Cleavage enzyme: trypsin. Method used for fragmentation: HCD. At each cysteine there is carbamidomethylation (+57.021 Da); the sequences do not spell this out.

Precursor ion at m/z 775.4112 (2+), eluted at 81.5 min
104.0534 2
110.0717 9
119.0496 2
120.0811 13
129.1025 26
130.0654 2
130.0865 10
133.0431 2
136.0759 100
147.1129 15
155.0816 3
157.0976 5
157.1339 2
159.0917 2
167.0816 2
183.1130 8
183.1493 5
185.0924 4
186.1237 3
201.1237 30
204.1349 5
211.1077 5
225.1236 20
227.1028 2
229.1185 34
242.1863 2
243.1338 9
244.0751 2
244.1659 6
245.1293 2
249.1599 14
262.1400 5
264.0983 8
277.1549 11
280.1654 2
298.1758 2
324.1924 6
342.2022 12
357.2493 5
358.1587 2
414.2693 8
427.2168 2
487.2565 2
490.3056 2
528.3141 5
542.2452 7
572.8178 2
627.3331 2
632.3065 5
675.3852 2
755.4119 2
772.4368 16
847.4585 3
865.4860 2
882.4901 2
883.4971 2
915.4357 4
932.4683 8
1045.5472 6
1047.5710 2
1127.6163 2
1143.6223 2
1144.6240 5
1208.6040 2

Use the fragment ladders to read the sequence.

The precursor's neutral mass is 1548.808 Da, given m/z 775.4112 and charge 2+.

y ladder (C-terminus first), start = water + proton (19.018):
y1 147.1129: +128.0951 = K
y3 357.2493: +210.1364 = tentatively L/I + P, order unknown
y4 414.2693: +57.0200 = G
y5 528.3141: +114.0448 = N
y6 675.3852: +147.0711 = F
y7 772.4368: +97.0516 = P
y8 932.4683: +160.0315 = C(+57.02)
y9 1045.5472: +113.0789 = L/I
y10 1208.6040: +163.0568 = Y
Step from the final y ion to the whole peptide (MH+): 341.21 = a stretch of undetermined residues

Reading the b ions from the N-terminus, with a proton (1.007) as the start:
b2 229.1185: +228.1112 = tentatively D + L/I, or E + V, or M + P, order unknown
b3 342.2022: +113.0837 = L/I

Reading, N- to C-terminus: [228.1112 Da]LYLCPFNG[210.1364 Da]K (unresolved stretches are given as masses). L is written for L/I.

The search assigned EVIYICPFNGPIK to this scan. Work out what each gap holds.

228.1112 = EV (calculated 228.111)
210.1364 = PI (calculated 210.137)
Calculated mass 1548.801 Da; observed 1548.808 Da.

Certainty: confident
Annotation: Imm-F (120.0811); y1-H2O+ (129.1025); y1-NH3+ (130.0865); Imm-C(cam) (133.0431); Imm-Y (136.0759); y1+ (147.1129); int(GP) (155.0816); a2+ (201.1237); b2-H2O+ (211.1077); b2+ (229.1185); y2-H2O+ (242.1863); int(PF) (245.1293); int(IY-CO) (249.1599); int(IY) (277.1549); b3-H2O+ (324.1924); b3+ (342.2022); y3+ (357.2493); y4+ (414.2693); b4-H2O+ (487.2565); y5+ (528.3141); y6+ (675.3852); y7-NH3+ (755.4119); y7+ (772.4368); y8-NH3+ (915.4357); y8+ (932.4683); y9+ (1045.5472); y10+ (1208.6040)